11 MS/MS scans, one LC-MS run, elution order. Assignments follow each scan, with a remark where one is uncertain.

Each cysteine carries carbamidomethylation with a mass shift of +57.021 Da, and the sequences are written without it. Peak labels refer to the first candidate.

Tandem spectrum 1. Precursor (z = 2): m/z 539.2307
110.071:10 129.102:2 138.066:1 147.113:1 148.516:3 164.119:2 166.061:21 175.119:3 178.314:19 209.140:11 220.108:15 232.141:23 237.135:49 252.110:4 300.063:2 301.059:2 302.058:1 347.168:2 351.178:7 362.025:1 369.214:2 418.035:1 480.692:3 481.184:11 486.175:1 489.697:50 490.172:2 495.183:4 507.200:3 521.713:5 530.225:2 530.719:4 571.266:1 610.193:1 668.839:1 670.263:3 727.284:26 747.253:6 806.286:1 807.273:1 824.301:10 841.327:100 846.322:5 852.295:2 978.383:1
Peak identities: 110.071 -> immonium H; 175.119 -> y1; 209.140 -> a2; 232.141 -> y2; 237.135 -> b2; 252.110 -> int HN; 347.168 -> y3; 351.178 -> b3; 480.692 -> y8-H2O²⁺; 481.184 -> y8-NH3²⁺; 489.697 -> y8²⁺; 490.172 -> y4-NH3; 507.200 -> y4; 530.225 -> prec-H2O²⁺; 530.719 -> prec-NH3²⁺; 571.266 -> b5; 670.263 -> y5; 727.284 -> y6; 824.301 -> y7-NH3; 841.327 -> y7; 846.322 -> b7; 978.383 -> y8
Candidate sequences:
1) VHNGYCDGR (0.99)
Mods: only the fixed ones; Precursor mass error: +1.0 ppm

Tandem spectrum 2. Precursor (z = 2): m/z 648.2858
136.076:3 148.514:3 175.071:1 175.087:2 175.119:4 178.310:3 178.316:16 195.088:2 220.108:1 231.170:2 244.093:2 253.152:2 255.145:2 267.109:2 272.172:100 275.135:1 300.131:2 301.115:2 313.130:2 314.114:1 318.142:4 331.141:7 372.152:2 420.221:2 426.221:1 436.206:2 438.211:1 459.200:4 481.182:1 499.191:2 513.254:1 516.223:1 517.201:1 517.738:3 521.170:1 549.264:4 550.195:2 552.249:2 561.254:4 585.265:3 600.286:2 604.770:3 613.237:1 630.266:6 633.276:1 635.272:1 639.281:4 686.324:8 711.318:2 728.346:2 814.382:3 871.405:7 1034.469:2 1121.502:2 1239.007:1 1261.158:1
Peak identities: 136.076 -> immonium Y; 175.071 -> b2; 175.119 -> y1; 244.093 -> b3-H2O; 420.221 -> y4; 436.206 -> y8²⁺; 517.738 -> y9²⁺; 549.264 -> y5; 552.249 -> y10-H2O²⁺; 561.254 -> y10²⁺; 604.770 -> y11²⁺; 639.281 -> prec-H2O²⁺; 686.324 -> y6; 814.382 -> y7; 871.405 -> y8; 1034.469 -> y9; 1121.502 -> y10
Candidate sequences:
1) SSSYGQHESASR (0.99)
Mods: none; Precursor mass error: +2.5 ppm

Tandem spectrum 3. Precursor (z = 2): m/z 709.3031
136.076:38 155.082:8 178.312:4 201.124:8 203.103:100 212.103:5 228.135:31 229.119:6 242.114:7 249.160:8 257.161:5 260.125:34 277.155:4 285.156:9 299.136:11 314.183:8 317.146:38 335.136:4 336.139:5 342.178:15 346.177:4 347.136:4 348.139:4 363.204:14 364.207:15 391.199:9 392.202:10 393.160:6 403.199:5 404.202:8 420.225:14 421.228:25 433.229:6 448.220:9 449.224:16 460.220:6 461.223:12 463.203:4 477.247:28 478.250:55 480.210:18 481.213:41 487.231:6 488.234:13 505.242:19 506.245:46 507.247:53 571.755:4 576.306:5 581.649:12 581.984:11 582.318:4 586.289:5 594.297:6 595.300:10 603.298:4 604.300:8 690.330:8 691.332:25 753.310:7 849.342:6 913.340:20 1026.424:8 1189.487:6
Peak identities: 136.076 -> immonium Y; 201.124 -> a2; 229.119 -> b2; 753.310 -> y6; 849.342 -> y7-CH4SO; 913.340 -> y7; 1026.424 -> y8; 1189.487 -> y9
Candidate sequences:
1) EVYLCDTM[+15.9949]NEK (0.45)
2) anything else (0.55)

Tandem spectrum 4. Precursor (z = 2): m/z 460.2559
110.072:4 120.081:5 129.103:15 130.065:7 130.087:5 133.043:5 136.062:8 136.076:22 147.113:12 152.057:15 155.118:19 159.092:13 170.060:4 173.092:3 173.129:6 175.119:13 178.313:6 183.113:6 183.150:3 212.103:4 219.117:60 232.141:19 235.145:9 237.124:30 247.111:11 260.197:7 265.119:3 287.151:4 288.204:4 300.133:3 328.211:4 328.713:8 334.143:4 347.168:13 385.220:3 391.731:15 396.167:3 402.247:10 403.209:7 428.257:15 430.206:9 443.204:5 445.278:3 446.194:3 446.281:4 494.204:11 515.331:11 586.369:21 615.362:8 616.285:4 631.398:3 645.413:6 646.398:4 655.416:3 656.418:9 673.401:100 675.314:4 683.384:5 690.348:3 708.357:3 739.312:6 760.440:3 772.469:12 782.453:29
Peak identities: 175.119 -> y1; 183.113 -> b2-CH4SO; 219.117 -> a2; 247.111 -> b2; 288.204 -> y2; 334.143 -> b3; 385.220 -> y3-NH3; 402.247 -> y3; 428.257 -> prec-CH4SO²⁺; 515.331 -> y4; 586.369 -> y5; 673.401 -> y6; 772.469 -> y7
Candidate sequences:
1) M[+15.9949]VSALNIR (0.99)
Mods: oxidation on M1; Precursor mass error: +1.7 ppm

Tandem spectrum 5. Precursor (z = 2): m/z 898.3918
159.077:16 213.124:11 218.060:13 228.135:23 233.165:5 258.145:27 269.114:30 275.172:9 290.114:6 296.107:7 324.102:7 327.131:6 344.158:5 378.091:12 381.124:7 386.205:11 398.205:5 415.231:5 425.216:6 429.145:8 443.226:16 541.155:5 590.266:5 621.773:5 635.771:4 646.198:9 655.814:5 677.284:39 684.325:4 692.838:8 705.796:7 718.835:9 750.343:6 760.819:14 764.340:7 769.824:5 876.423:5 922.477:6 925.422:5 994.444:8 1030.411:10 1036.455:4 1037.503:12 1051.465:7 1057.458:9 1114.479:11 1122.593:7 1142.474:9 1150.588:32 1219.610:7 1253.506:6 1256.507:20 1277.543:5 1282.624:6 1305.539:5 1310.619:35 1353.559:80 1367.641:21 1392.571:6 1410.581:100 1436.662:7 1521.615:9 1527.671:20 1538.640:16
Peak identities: 159.077 -> b2; 218.060 -> int CG; 228.135 -> int VQ; 258.145 -> b3; 269.114 -> y2; 296.107 -> int CY-CO; 324.102 -> int CY; 378.091 -> int CGC; 381.124 -> int GCY; 386.205 -> b4; 415.231 -> a5; 425.216 -> b5-H2O; 429.145 -> y3; 443.226 -> b5; 541.155 -> int CGCY; 646.198 -> y5; 655.814 -> b12²⁺; 677.284 -> y11²⁺; 684.325 -> b13²⁺; 705.796 -> y12²⁺; 760.819 -> y13-H2O²⁺; 764.340 -> b14²⁺; 769.824 -> y13²⁺; 922.477 -> b9; 1030.411 -> y8; 1037.503 -> b10; 1122.593 -> a11; 1150.588 -> b11; 1256.507 -> y10; 1282.624 -> a12; 1310.619 -> b12; 1353.559 -> y11; 1367.641 -> b13; 1392.571 -> y12-H2O; 1410.581 -> y12; 1521.615 -> y13-NH3; 1527.671 -> b14; 1538.640 -> y13
Candidate sequences:
1) SAVQGPPERDLCGCYS (0.99)
Mods: only the fixed ones; Precursor mass error: +1.4 ppm

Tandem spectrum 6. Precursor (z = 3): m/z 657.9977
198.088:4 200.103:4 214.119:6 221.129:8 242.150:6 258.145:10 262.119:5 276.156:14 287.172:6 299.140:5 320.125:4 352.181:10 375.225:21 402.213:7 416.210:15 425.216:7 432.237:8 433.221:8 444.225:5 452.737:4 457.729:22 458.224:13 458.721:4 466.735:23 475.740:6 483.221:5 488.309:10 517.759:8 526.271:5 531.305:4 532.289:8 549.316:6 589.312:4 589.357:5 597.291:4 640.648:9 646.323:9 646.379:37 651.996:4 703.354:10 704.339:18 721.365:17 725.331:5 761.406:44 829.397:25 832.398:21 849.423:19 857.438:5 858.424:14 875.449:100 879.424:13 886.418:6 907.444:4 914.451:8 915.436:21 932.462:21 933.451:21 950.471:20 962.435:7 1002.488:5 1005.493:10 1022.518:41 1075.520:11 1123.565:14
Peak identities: 200.103 -> b2; 258.145 -> y2-H2O; 262.119 -> int FN; 276.156 -> y2; 352.181 -> b7-H2O²⁺; 375.225 -> y3; 416.210 -> b8-H2O²⁺; 425.216 -> b8²⁺; 432.237 -> b4-H2O; 433.221 -> b4-NH3; 466.735 -> b9-H2O²⁺; 475.740 -> b9²⁺; 488.309 -> y4; 531.305 -> b5-H2O; 532.289 -> b5-NH3; 549.316 -> b5; 589.312 -> b6-NH3; 589.357 -> y5; 597.291 -> b11-H2O²⁺; 646.379 -> y6; 651.996 -> prec-H2O³⁺; 703.354 -> b7-H2O; 704.339 -> b7-NH3; 721.365 -> b7; 761.406 -> y7; 832.398 -> b8-NH3; 849.423 -> b8; 857.438 -> y8-H2O; 858.424 -> y8-NH3; 875.449 -> y8; 932.462 -> b9-H2O; 933.451 -> b9-NH3; 950.471 -> b9; 1005.493 -> y9-NH3; 1022.518 -> y9; 1123.565 -> y10
Candidate sequences:
1) QAIHVGN[+0.9840]QTFNDGTIVEK (0.95)
Mods: deamidation on N7; Precursor mass error: +0.8 ppm

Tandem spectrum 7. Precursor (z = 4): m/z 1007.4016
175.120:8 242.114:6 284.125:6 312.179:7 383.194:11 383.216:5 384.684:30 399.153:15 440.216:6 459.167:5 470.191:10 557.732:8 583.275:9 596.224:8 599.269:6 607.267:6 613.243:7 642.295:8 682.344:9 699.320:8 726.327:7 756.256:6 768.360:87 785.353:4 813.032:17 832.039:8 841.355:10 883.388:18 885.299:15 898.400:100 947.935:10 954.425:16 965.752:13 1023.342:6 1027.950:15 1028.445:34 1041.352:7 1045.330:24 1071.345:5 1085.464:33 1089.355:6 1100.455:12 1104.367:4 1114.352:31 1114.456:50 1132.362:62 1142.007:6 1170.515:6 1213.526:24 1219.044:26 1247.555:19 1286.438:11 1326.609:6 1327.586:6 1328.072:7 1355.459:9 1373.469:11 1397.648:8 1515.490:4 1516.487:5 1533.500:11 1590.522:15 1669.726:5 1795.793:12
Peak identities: 175.120 -> y1; 242.114 -> int SPG; 284.125 -> int PEG; 312.179 -> y2; 383.194 -> int PGLD; 383.216 -> y3; 384.684 -> y6²⁺; 399.153 -> int PEGD; 459.167 -> b4; 470.191 -> int PEGDA; 557.732 -> y9²⁺; 583.275 -> int PEGDAL; 596.224 -> b5; 599.269 -> y16³⁺; 607.267 -> y10²⁺; 642.295 -> int PGLDCV; 699.320 -> y12²⁺; 756.256 -> b6; 768.360 -> y6; 785.353 -> y14²⁺; 813.032 -> y22³⁺; 832.039 -> y23³⁺; 841.355 -> y15-NH3²⁺; 883.388 -> y7; 885.299 -> b7; 898.400 -> y16²⁺; 947.935 -> y17²⁺; 954.425 -> y8; 965.752 -> y27³⁺; 1027.950 -> y18²⁺; 1028.445 -> y18²⁺ 13C; 1045.330 -> b8; 1085.464 -> y19²⁺; 1104.367 -> a9; 1114.352 -> b9-H2O; 1114.456 -> y9; 1132.362 -> b9; 1142.007 -> y20²⁺; 1170.515 -> y21²⁺; 1213.526 -> y10; 1219.044 -> y22²⁺; 1247.555 -> y23²⁺; 1286.438 -> b11; 1326.609 -> y11; 1355.459 -> b12-H2O; 1373.469 -> b12; 1397.648 -> y12; 1515.490 -> b13-H2O; 1516.487 -> b13-H2O 13C; 1533.500 -> b13; 1590.522 -> b14; 1795.793 -> y16
Candidate sequences:
1) [+43.0058]-GDGWHCECSPGSCGPGLDCVPEGDALVCADPCQAHR (0.55)
2) anything else (0.45)

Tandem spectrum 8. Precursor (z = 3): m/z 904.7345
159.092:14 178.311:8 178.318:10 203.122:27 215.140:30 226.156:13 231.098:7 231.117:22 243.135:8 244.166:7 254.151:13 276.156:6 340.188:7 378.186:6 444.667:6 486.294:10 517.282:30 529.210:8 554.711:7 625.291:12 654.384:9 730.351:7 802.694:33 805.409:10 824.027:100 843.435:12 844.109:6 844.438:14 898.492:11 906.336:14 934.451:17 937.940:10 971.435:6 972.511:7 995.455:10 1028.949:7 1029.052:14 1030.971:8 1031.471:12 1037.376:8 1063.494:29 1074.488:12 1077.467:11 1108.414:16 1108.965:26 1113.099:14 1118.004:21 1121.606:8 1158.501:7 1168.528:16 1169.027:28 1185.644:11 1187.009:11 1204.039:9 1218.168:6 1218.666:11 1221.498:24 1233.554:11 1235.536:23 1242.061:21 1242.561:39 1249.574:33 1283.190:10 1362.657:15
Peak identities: 159.092 -> immonium W; 215.140 -> a2; 243.135 -> b2; 254.151 -> int PGV; 340.188 -> b3; 517.282 -> y4; 529.210 -> int PGVCN[+0.9840]; 625.291 -> y9²⁺; 805.409 -> y6; 824.027 -> y20³⁺; 934.451 -> y7; 971.435 -> y15²⁺; 1028.949 -> y16²⁺; 1063.494 -> y8; 1108.965 -> y17²⁺; 1158.501 -> y18²⁺; 1187.009 -> y19²⁺; 1235.536 -> y20²⁺; 1249.574 -> y9; 1362.657 -> y10
Candidate sequences:
1) ELPGVCN[+0.9840]ETM[+15.9949]MALWEECKPCLK (0.50)
2) ELPGVCN[+0.9840]ETMM[+15.9949]ALWEECKPCLK (0.45)
Localization is not certain.

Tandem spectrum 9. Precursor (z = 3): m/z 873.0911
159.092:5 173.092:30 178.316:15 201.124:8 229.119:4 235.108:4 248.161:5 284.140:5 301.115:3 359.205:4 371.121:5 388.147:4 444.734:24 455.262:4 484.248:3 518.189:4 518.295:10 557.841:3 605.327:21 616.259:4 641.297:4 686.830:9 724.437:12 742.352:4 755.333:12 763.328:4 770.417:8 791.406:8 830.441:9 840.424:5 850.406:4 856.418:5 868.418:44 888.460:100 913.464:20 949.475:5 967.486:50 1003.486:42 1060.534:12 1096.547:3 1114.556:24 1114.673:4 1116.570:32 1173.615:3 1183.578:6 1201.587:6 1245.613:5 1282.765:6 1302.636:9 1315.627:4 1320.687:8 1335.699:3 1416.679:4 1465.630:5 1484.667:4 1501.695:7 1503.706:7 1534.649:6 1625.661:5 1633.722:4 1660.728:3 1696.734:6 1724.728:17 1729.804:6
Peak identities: 159.092 -> immonium W; 201.124 -> a2; 229.119 -> b2; 235.108 -> int FS; 248.161 -> y2; 284.140 -> int PW; 301.115 -> int NGE; 388.147 -> int SNGE; 444.734 -> y9²⁺; 484.248 -> b9²⁺; 518.295 -> y6; 605.327 -> y7; 641.297 -> b6; 686.830 -> b13²⁺; 742.352 -> b14-H2O²⁺; 755.333 -> b7; 791.406 -> y8; 840.424 -> a8; 850.406 -> b8-H2O; 868.418 -> b8; 888.460 -> y9; 949.475 -> b9-H2O; 967.486 -> b9; 1003.486 -> y10; 1096.547 -> b10-H2O; 1114.556 -> b10; 1116.570 -> y11; 1183.578 -> b11-H2O; 1201.587 -> b11; 1245.613 -> y12; 1302.636 -> y13; 1315.627 -> b12; 1416.679 -> y14; 1484.667 -> b14-NH3; 1501.695 -> b14; 1503.706 -> y15; 1729.804 -> b16
Candidate sequences:
1) N[+0.9840]ISSHTNIVFSNGELDPWSGGGVTK (0.98)
Mods: deamidation on N1; Precursor mass error: +2.2 ppm

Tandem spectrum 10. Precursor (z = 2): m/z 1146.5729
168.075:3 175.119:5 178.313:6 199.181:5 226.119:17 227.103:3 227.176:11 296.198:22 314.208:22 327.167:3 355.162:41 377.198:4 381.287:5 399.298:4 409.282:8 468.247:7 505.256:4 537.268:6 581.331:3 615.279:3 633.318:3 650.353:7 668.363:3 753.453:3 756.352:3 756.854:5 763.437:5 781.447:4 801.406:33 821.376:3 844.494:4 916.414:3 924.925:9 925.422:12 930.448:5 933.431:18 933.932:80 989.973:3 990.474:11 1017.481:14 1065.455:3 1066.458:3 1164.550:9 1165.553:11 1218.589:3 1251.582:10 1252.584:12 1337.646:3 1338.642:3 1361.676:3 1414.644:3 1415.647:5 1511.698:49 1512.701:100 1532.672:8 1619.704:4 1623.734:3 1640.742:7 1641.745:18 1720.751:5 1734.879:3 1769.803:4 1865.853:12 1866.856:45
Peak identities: 175.119 -> y1; 199.181 -> a2; 227.176 -> b2; 296.198 -> b3-H2O; 314.208 -> b3; 355.162 -> int PQE; 377.198 -> y3; 409.282 -> b4-H2O; 468.247 -> int LPQE; 505.256 -> y4; 615.279 -> int PQEPY; 633.318 -> y5; 753.453 -> a7; 756.352 -> y13²⁺; 763.437 -> b7-H2O; 781.447 -> b7; 801.406 -> y7; 924.925 -> y16-NH3²⁺; 925.422 -> y16-NH3²⁺ 13C; 930.448 -> y8; 933.431 -> y16²⁺; 989.973 -> y17²⁺; 1017.481 -> y9; 1164.550 -> y10; 1165.553 -> y10 13C; 1251.582 -> y11; 1252.584 -> y11 13C; 1414.644 -> y12; 1511.698 -> y13; 1640.742 -> y14; 1865.853 -> y16
Candidate sequences:
1) LLSLPQEPYSFSEPAQQAMR (0.99)
Mods: none; Precursor mass error: +2.5 ppm

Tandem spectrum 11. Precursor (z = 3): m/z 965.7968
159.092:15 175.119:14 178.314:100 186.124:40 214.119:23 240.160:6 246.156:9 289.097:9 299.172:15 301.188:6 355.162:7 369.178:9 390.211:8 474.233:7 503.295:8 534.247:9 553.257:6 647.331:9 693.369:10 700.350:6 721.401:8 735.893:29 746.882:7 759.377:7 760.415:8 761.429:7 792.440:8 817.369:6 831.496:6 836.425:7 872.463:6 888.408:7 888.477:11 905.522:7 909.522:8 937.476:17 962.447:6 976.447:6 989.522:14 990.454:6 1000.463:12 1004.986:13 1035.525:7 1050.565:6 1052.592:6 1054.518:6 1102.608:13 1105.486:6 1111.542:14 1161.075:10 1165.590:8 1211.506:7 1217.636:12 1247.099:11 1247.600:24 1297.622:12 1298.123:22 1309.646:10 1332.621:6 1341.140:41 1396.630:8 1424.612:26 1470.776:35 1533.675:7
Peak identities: 175.119 -> y1; 289.097 -> b3; 390.211 -> y3; 503.295 -> y4; 700.350 -> b7; 721.401 -> y6; 836.425 -> y7; 937.476 -> y8; 1050.565 -> y9; 1165.590 -> y10; 1309.646 -> y12
Candidate sequences:
1) CGALQGLYTTVDFGTGSN[+0.9840]ITDAFLSQR as its M+2 isotope (0.90)
Mods: deamidation on N18

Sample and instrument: The sample analysed here came from Homo sapiens. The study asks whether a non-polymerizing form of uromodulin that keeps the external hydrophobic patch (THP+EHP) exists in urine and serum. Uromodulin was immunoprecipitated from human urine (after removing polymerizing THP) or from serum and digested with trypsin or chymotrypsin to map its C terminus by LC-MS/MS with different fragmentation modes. The sample: method: Orbitrap Fusion Lumos, trypsin digest, EThcD. The proteins underwent trypsin digestion. The technique used to fragment the peptides was HCD.